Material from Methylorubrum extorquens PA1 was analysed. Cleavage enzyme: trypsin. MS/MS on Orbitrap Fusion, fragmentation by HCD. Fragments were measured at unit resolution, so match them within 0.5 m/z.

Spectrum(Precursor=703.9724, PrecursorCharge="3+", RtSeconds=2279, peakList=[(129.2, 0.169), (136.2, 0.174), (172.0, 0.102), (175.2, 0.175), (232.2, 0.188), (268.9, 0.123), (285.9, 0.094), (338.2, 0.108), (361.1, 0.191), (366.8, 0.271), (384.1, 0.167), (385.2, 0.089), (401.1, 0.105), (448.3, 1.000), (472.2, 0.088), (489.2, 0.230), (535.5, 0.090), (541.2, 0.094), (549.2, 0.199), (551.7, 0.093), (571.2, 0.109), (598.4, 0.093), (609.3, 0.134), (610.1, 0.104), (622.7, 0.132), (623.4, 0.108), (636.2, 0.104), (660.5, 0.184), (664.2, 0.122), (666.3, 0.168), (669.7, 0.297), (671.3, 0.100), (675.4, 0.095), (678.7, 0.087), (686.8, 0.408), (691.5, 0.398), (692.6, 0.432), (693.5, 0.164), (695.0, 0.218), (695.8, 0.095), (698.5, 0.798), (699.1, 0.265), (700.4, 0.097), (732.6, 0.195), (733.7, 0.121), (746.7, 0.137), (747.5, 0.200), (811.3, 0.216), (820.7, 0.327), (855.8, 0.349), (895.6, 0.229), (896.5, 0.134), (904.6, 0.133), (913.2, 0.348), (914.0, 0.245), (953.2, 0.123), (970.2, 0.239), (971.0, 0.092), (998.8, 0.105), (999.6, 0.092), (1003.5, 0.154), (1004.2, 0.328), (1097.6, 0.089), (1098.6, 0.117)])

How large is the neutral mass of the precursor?
Multiplying (m/z − 1.00728) by 3 gives a neutral mass of 2108.895 Da.

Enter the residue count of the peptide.
Number of residues: 18.

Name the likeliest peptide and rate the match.
NGNDAEQHFSDYGWKEGR
Confidence in the match: 99%

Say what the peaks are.
mz,ion
136.2,imm(Y)
172.0,b_2
175.2,y_1
232.2,y_2
285.9,b_3
338.2,y_5^2
361.1,y_3
366.8,y_9^3 or y_6^2
384.1,b_4-NH3
401.1,b_4
448.3,y_7^2
472.2,b_5
489.2,y_4
549.2,y_9^2
609.3,y_15^3
622.7,y_10^2
666.3,y_17^3
675.4,y_5
691.5,y_11^2
732.6,y_6
733.7,y_6 isotope
855.8,y_14^2
895.6,y_7
896.5,y_7 isotope
913.2,y_15^2
970.2,y_16^2
998.8,y_17^2
1097.6,y_9

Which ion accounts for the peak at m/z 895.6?
The peak at m/z 895.6 is the ion y_7, which here means the last 7 residues (YGWKEGR), charge 1+.

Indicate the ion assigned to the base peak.
It is y_7^2 at m/z 448.3: the last 7 residues (YGWKEGR), charge 2+.

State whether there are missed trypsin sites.
Uncut after K15; total 1.

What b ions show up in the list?
b2, b3, b4 and b5.